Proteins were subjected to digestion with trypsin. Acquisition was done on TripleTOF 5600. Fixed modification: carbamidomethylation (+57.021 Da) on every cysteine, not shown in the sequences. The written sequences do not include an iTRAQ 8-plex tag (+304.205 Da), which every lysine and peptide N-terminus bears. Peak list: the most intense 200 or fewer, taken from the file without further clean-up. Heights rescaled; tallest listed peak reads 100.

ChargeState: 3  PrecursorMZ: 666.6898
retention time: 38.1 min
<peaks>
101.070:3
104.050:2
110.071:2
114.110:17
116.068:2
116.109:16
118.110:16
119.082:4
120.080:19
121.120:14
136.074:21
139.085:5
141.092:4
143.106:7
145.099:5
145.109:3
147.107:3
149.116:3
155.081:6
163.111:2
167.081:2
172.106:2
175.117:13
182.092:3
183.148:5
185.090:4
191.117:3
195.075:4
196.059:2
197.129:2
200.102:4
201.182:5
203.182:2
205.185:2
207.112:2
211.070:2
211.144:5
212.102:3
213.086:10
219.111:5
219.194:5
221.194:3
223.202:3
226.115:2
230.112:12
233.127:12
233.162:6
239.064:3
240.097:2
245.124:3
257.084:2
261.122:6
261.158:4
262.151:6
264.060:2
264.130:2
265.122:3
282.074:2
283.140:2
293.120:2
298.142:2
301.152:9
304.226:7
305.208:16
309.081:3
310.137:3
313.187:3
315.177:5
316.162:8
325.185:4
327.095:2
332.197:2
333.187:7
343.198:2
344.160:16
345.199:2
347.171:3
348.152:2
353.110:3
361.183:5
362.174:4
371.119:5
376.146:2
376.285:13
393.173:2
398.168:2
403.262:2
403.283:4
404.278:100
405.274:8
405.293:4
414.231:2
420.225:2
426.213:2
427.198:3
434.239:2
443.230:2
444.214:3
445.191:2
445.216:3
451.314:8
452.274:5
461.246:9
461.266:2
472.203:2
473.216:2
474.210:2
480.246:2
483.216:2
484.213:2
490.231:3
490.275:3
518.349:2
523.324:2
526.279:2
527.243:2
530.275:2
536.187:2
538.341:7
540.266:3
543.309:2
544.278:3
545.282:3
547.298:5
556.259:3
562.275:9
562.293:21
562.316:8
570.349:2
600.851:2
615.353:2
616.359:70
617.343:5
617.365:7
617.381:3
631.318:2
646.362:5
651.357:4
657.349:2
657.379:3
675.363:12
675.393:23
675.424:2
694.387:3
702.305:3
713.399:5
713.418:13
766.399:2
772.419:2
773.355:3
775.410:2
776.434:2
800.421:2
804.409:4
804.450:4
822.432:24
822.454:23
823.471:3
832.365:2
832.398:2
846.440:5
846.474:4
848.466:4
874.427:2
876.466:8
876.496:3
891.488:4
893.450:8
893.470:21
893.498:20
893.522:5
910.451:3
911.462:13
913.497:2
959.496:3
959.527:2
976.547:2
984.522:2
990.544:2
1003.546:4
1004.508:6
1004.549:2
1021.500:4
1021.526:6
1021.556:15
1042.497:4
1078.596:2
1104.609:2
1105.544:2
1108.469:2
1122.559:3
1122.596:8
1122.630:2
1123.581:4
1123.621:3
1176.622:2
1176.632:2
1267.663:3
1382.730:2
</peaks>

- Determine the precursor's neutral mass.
  The expression (m/z − 1.00728) × 3 evaluates to 1997.048 Da.

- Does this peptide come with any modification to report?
  The answer is no.

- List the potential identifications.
  VPDPYTQAFLTQASR, 99%

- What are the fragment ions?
  Imm-Q (101.070), reporter (114.110), reporter (116.109), reporter (118.110), reporter (121.120), Imm-Y (136.074), int. QA-CO (172.106), y1 (175.117), int. PD-CO (185.090), int. AF-CO (191.117), int. QA (200.102), int. TQ-H2O (212.102), int. PD (213.086), int. AF (219.111), int. TQ (230.112), int. PY-CO (233.127), y2-NH3 (245.124), int. PY (261.122), int. FL (261.158), y2 (262.151), int. TQA-H2O (283.140), int. TQA (301.152), int. PDP (310.137), y3-H2O (315.177), y3-NH3 (316.162), int. LTQ-H2O (325.185), int. AFL (332.197), y3 (333.187), int. LTQ (343.198), int. QAF (347.171), a1 (376.285), int. YTQ (393.173), b1 (404.278), int. LTQA (414.231), y4-H2O (443.230), y4-NH3 (444.214), y4 (461.246), int. PYTQ (490.231), y5-H2O (544.278), y5 (562.293), b3 (616.359), b3 13C (617.365), y6-H2O (657.379), int. PDPYTQ (702.305), b4 (713.418), y7-H2O (804.450), y7 (822.454), b5 (876.466), y8 (893.470), b6-H2O (959.527), y9-H2O (1003.546), y9-NH3 (1004.508), y9-H2O 13C (1004.549), y9 (1021.556), y10-NH3 (1105.544), y10 (1122.596), b8 (1176.622), y11-H2O (1267.663), y12 (1382.730)

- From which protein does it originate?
  Mannose receptor C type 2 (MRC2, A0ABI7YSA7), residues 1166 to 1180.